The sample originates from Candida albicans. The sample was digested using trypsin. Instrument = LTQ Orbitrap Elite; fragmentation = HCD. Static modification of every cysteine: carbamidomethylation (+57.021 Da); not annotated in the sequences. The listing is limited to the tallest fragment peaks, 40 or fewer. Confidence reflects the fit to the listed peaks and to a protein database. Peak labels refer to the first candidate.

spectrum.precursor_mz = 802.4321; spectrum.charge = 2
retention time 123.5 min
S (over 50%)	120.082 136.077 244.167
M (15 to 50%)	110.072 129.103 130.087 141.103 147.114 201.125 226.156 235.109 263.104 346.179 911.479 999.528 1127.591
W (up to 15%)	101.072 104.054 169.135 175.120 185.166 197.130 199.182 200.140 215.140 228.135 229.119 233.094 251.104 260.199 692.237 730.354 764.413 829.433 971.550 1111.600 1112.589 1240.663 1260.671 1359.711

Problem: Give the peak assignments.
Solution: 175.120 = y1; 730.354 = y6; 829.433 = y7; 999.528 = y9; 1127.591 = y11; 1240.663 = y12; 251.104 = b2; 233.094 = b2-H2O; 346.179 = b3-H2O; 136.077 = imm(Y)

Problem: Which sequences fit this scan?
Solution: YSLLGAGIVYGAYTR
Certainty: confident